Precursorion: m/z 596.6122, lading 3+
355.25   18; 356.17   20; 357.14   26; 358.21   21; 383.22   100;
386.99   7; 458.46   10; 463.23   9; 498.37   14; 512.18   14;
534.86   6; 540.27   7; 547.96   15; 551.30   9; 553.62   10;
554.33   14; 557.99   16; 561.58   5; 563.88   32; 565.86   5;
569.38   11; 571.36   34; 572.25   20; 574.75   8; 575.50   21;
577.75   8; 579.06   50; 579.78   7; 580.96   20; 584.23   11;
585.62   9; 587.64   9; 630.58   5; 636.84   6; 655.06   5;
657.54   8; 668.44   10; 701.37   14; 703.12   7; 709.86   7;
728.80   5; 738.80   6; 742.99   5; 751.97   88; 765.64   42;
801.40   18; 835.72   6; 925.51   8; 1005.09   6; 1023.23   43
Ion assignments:
458.46,y4+
571.36,y5+ +L
668.44,y6+ +P
765.64,y7+ +P
383.22,y7++
579.06,y10++ +S[+79.9663]PQ
636.84,y11++ +D
701.37,y12++ +E
751.97,y13++ +T
801.40,y14++ +V
1023.23,b9+
554.33,y5-NH3+
703.12,y13-H3PO4++
742.99,y13-H2O++
498.37,b5-H2O+
925.51,b9-H3PO4+
463.23,b9-H3PO4++
512.18,b9++ or b10-H3PO4++
563.88,parent-H3PO4+++
Rank 1: DAVTEDS[+79.9663]PQPPLPSVR [0.99]
PTMs: phosphorylation on S7 | Molecular formula: C73H119N20O30P | Calculated mass: 1786.8139 Da | Explained intensity: 60% | Backbone bonds with an ion: 9 of 15 | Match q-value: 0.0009 | Measured neutral mass: 1786.815 Da | Order taken from the database: D1-A2, S7-Q9, P13-R16

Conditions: The analysed material came from Mus musculus. Enzyme used for proteolysis: trypsin. For these measurements the instrument was LTQ Orbitrap. Low-resolution MS/MS; allow 0.5 m/z on fragment masses.